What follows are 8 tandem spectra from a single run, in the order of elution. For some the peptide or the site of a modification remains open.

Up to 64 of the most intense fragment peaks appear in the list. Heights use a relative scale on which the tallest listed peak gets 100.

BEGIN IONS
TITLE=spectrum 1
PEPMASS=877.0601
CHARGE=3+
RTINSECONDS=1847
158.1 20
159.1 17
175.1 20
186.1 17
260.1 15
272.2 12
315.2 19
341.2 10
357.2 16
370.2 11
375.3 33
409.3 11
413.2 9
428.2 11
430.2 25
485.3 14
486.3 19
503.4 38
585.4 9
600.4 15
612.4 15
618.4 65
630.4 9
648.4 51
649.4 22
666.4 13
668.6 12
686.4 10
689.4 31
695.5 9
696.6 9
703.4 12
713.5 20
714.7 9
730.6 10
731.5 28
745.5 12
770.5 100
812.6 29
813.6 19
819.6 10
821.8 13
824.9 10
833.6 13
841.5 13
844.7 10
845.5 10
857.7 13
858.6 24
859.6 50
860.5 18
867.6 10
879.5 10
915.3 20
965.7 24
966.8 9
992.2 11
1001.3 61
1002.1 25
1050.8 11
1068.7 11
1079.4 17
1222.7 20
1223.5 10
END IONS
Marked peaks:
  158.1 a2 or y1-NH3
  175.1 y1
  186.1 b2
  272.2 y2
  341.2 b4-NH3
  409.3 y3
  600.4 b13-H2O++
  648.4 y5-H2O
  649.4 y5-H2O M+1
  666.4 y5
  821.8 y14++
  824.9 b17++
  857.7 y15++
  859.6 b18-H2O++
  915.3 y16++
  965.7 y17++
  1001.3 y18++
  1050.8 y19++
  1068.7 y9
  1079.4 y20++
  1222.7 y23++
First choice: NAGDDGVATDATEQTDSSLDKEHPR, 0.99
Elemental formula: C104H165N33O47
Theoretical neutral mass: 2628.1536 Da
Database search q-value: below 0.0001
Order not fixed by the main ion series: N1-A2, G3-D5, T12-D16, S18-D20, K21-E22

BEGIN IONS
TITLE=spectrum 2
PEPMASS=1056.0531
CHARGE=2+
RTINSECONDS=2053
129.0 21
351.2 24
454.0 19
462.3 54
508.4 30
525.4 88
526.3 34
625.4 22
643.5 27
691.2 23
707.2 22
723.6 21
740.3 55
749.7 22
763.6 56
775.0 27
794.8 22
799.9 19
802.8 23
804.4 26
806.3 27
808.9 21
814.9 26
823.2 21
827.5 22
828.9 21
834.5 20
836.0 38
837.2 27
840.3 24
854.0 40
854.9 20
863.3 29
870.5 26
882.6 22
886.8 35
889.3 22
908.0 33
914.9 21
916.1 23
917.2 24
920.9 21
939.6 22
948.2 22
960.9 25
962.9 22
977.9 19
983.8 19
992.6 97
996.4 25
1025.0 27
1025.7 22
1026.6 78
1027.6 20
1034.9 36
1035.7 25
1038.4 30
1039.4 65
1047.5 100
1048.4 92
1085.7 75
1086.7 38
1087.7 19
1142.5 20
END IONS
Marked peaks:
  525.4 y4
  526.3 y4 M+1
  625.4 b7-H2O
  643.5 b7
  723.6 b8-NH3
  740.3 b8
  763.6 y14++
  1026.6 b11
  1027.6 b11 M+1
  1047.5 p-H2O++
  1085.7 y9
  1086.7 y9 M+1
First choice: KAVSVTGPNGDFVQGEPRPR, 0.90
Elemental formula: C91H147N29O29
Theoretical neutral mass: 2110.0919 Da
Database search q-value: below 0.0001
Order not fixed by the main ion series: K1-T6, N9-D11, F12-E16, P17-R20

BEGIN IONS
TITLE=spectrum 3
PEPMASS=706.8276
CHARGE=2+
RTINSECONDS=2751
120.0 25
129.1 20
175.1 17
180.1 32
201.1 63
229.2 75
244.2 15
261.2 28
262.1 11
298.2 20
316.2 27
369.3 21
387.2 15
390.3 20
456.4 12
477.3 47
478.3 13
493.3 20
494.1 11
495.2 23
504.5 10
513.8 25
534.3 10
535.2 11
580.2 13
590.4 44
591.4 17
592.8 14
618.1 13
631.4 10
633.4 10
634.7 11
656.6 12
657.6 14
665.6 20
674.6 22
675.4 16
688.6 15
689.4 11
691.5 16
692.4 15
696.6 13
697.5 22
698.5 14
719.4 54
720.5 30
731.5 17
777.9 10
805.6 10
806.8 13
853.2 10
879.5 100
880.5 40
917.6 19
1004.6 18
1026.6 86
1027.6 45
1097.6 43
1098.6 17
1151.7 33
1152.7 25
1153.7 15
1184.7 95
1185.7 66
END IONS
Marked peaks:
  175.1 y1
  201.1 a2
  229.2 b2
  298.2 b3-H2O
  316.2 b3
  369.3 b4-H2O
  387.2 b4
  390.3 y4
  477.3 y5
  478.3 y5 M+1
  534.3 b5
  590.4 y6
  591.4 y6 M+1
  657.6 y12++
  719.4 y7
  720.5 y7 M+1
  879.5 y8
  880.5 y8 M+1
  1026.6 y9
  1027.6 y9 M+1
  1097.6 y10
  1098.6 y10 M+1
  1151.7 b11
  1152.7 b11 M+1
  1184.7 y11
  1185.7 y11 M+1
First choice: VESAFC[Carbamidomethyl]EISGASR, 0.99
Elemental formula: C58H93N17O22S
Theoretical neutral mass: 1411.6402 Da
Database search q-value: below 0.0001
Order not fixed by the main ion series: G10-A11

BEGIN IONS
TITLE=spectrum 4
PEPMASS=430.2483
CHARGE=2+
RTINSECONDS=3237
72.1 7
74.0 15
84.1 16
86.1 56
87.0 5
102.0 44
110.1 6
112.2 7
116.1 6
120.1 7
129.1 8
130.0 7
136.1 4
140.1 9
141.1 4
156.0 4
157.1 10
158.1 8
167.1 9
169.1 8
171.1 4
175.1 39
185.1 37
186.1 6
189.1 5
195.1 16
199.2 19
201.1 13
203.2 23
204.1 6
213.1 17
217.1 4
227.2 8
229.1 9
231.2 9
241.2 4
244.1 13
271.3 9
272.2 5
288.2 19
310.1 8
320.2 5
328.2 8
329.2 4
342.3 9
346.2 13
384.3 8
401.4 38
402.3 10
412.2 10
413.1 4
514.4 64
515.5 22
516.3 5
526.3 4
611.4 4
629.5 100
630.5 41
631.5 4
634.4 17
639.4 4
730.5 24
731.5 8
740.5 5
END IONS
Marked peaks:
  86.1 Imm-L/I
  175.1 y1
  203.2 a2
  213.1 b2-H2O
  231.2 b2
  271.3 y2-NH3
  288.2 y2
  384.3 y3-NH3
  401.4 y3
  402.3 y3 M+1
  611.4 y5-H2O
  629.5 y5
  630.5 y5 M+1
  740.5 y6-H2O
First choice: TELDLIR, 0.45 / TEIDLIR, 0.45
Mass alone cannot separate the I and L versions.

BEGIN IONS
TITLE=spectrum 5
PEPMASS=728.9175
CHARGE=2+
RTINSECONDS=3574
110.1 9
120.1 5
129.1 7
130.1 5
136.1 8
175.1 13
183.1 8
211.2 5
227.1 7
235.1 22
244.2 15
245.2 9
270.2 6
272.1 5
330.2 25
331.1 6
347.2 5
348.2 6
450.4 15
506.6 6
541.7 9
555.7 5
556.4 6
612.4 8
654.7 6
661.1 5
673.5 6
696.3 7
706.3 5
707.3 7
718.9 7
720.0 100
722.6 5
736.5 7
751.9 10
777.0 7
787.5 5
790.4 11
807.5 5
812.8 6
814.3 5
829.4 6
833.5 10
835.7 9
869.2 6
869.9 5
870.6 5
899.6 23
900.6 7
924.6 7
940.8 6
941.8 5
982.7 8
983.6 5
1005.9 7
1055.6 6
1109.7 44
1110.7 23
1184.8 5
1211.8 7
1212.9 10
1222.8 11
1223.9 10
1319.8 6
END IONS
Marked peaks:
  175.1 y1
  235.1 b2
  330.2 b3-H2O
  348.2 b3
  450.4 y8++
  720.0 p-H2O++
  899.6 y8
  900.6 y8 M+1
  1109.7 y10
  1110.7 y10 M+1
  1211.8 b11
  1222.8 y11
  1223.9 y11 M+1
  1319.8 y12
First choice: HPLPIPLSENLAR, 0.99
Elemental formula: C66H109N19O18
Theoretical neutral mass: 1455.8198 Da
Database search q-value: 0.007
Order not fixed by the main ion series: P4-I5, P6-L11

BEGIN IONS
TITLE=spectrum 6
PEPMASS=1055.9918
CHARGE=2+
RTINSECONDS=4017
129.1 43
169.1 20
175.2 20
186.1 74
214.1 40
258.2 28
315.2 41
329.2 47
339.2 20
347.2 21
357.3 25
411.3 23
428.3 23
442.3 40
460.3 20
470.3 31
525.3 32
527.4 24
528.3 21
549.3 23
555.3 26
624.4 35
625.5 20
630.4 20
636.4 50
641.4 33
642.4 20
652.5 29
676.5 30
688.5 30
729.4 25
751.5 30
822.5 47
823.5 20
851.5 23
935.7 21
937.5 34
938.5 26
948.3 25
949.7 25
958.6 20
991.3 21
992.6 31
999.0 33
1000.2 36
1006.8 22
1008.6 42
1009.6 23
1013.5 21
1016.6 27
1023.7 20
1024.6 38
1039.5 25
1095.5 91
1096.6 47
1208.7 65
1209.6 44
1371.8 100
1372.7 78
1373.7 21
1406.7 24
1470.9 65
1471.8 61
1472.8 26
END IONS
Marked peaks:
  169.1 b2-NH3
  186.1 b2
  258.2 y2-H2O
  315.2 b3
  347.2 y3
  411.3 b4-NH3
  428.3 b4
  525.3 b5-NH3
  549.3 y5
  624.4 b6-NH3
  636.4 y6
  641.4 b6
  751.5 y7
  822.5 y8
  823.5 y8 M+1
  937.5 y9
  938.5 y9 M+1
  1008.6 y10
  1009.6 y10 M+1
  1016.6 b9
  1095.5 y11
  1096.6 y11 M+1
  1208.7 y12
  1209.6 y12 M+1
  1371.8 y13
  1372.7 y13 M+1
  1470.9 y14
  1471.8 y14 M+1
First choice: GQELNVVYLSADADSSDAEK, 0.99
Elemental formula: C88H139N23O37
Theoretical neutral mass: 2109.9702 Da
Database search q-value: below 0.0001
Order not fixed by the main ion series: G1-Q2, N5-V6, S16-D17, A18-K20

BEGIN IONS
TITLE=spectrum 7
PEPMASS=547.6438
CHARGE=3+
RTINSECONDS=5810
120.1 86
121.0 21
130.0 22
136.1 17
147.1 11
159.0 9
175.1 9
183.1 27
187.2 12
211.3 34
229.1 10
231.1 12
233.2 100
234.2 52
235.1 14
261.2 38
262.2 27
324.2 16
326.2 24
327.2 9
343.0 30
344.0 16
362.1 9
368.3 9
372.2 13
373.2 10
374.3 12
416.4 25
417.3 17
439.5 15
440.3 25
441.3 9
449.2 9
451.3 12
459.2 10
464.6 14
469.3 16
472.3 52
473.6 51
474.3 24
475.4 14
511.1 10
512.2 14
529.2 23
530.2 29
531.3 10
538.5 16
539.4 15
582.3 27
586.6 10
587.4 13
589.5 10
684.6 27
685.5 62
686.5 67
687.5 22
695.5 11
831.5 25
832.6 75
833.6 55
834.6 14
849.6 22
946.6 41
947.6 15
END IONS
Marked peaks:
  136.1 Imm-Y
  147.1 y1
  231.1 a2
  262.2 y2
  372.2 b3
  451.3 b4-H2O
  469.3 b4
  472.3 y4
  473.6 y8++
  582.3 b5
  686.5 y6
  687.5 y6 M+1
  695.5 b6
  849.6 y7
  946.6 y8
  947.6 y8 M+1
First choice: EEIPLLPYTLPLDK, 0.99
Elemental formula: C78H125N15O23
Theoretical neutral mass: 1639.9073 Da
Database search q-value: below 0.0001
Order not fixed by the main ion series: E1-I3, T9-L10, P11-L12

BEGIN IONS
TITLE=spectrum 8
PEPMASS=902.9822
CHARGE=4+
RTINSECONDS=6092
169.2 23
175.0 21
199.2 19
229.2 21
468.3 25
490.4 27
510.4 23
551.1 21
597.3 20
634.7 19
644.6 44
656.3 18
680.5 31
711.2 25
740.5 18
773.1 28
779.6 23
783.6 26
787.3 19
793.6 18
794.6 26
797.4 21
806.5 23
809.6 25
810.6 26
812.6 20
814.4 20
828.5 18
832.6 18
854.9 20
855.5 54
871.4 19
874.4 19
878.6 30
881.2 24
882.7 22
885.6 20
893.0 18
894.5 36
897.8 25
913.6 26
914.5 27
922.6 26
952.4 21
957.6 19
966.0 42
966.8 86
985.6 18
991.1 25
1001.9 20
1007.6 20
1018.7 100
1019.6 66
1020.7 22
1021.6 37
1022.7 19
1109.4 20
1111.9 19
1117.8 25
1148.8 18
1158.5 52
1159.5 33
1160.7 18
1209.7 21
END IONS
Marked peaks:
  175.0 y1
  229.2 b2
  644.6 y18+++
  793.6 y7
  809.6 b7
  922.6 b8
  966.0 y18++
  1001.9 y19++
  1018.7 y9
  1019.6 y9 M+1
  1021.6 b9
  1022.7 b9 M+1
  1117.8 y10
  1158.5 y22++
First choice: VELPLEQLVVSSPESAPSGEALC[Carbamidomethyl]VVPQPHSILAR, 0.90
Elemental formula: C159H262N42O51S
Theoretical neutral mass: 3607.8920 Da
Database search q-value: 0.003
Order not fixed by the main ion series: V1-E2, L3-Q7, V10-S12, P13-S15, P17-V24, P26-Q27, P28-A33

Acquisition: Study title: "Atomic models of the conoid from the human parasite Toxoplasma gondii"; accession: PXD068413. The sample was prepared from Toxoplasma gondii. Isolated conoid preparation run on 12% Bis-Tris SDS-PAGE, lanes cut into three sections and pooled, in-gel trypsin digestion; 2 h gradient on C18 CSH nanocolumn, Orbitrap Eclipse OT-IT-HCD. The protease used was trypsin. Instrument of acquisition: Orbitrap Eclipse. The fragment scans are low resolution (about ±0.5 m/z).